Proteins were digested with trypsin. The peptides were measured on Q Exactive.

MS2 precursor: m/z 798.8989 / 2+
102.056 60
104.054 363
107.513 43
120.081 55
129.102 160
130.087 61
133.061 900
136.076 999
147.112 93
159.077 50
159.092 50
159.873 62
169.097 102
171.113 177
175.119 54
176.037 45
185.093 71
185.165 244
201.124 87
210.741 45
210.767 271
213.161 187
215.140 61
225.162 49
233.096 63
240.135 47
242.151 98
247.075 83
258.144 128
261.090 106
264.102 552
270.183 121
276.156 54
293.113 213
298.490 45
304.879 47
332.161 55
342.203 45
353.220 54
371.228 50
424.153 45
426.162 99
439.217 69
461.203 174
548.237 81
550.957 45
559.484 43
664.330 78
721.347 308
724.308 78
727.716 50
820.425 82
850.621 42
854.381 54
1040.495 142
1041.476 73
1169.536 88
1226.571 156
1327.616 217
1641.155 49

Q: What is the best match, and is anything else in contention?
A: {"LGVTGN(+0.98)SFVGPQYEK": "95%"}

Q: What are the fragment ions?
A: 102.056 [imm(E)], 120.081 [imm(F)], 129.102 [y1-H2O], 130.087 [y1-NH3], 136.076 [imm(Y)], 147.112 [y1], 171.113 [b2], 258.144 [y2-H2O], 270.183 [b3], 276.156 [y2], 353.220 [b4-H2O], 371.228 [b4], 439.217 [y3], 664.330 [y5], 721.347 [y6], 820.425 [y7], 1169.536 [y10], 1226.571 [y11], 1327.616 [y12]

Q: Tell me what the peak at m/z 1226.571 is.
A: Ion: y11. m/z: 1226.571. Corresponds to the last 11 residues (GNSFVGPQYEK), charge 1+.

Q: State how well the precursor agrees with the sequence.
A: The error is +0.1 ppm, given a calculated m/z of 798.8988.

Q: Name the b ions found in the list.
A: b2, b3 and b4.